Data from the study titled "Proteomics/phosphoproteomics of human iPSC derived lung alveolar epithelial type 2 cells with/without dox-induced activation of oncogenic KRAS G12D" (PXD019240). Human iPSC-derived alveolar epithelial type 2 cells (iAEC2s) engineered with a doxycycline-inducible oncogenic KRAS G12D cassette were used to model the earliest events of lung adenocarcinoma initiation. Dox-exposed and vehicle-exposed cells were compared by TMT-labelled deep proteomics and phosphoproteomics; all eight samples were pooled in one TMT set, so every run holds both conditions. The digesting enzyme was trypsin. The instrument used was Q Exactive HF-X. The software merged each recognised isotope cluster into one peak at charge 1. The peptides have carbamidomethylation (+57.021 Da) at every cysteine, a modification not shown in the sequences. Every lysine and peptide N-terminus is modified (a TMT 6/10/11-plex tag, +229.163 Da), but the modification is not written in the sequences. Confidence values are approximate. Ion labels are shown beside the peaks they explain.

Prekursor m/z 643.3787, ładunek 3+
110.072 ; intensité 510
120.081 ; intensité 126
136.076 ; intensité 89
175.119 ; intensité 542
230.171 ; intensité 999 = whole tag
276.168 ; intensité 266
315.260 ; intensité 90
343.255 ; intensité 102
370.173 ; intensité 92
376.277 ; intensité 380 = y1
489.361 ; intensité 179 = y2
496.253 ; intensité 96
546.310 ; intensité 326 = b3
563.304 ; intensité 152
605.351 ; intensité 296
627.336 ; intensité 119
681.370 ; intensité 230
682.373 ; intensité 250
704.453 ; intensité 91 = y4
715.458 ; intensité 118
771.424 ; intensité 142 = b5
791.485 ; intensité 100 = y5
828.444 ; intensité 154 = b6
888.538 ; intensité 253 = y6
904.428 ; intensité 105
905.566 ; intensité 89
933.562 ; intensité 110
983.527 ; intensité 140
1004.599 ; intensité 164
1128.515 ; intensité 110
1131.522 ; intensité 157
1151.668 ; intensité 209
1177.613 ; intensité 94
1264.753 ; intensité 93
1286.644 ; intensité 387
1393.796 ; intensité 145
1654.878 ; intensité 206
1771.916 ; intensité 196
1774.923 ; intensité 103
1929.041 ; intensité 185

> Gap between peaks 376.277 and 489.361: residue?
Delta = 113.084; match: leucine or isoleucine (L/I) (residue mass 113.084).

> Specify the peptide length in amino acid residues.
Residue count: 14.

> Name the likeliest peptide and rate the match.
TNTPQGVLPSSQLK
P(correct): 99%
Could also be: none

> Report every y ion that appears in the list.
y1, y2, y4, y5 and y6.